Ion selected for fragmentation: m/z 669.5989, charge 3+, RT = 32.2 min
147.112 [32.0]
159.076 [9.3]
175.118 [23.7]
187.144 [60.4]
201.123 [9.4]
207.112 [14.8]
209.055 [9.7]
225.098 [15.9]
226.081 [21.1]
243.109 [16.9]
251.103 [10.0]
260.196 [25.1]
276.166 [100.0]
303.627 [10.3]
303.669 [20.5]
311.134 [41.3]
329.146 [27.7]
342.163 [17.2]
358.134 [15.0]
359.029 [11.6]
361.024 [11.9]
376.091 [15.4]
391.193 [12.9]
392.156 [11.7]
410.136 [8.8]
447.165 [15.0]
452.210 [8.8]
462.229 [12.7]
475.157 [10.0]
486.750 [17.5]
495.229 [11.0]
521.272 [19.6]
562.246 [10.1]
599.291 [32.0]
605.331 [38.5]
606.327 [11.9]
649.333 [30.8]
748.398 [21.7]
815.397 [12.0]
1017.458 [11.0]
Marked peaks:
175.118 → y1 +R
276.166 → y2 +T
391.193 → y3 +D
462.229 → y4 +A
599.291 → y5 +H
243.109 → b2 +NQ
358.134 → b3 +D
225.098 → b2-H2O
226.081 → b2-NH3
Match: NQDYYDM(+15.99)ESM(+15.99)VHADTR (confidence 0.90)
Elemental formula: C81H119N23O33S2
Monoisotopic mass: 2005.7782 Da
Bonds covered: 7 of 15
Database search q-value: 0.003
Protein match: Isoform 5 of Zinc finger CCCH domain-containing protein 14 (ZC3H14, Q6PJT7-5)
Protein positions: 425-440
Protein's organism: Homo sapiens
Observed mass: 2005.775 Da
Order not fixed by the main ion series: N1-Q2, Y4-V11

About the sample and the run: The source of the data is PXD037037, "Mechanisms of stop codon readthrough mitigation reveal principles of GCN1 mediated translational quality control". Species listed for the study: Caenorhabditis elegans and Homo sapiens. The digesting enzyme was trypsin. Mass spectrometer Q Exactive HF, fragmentation HCD.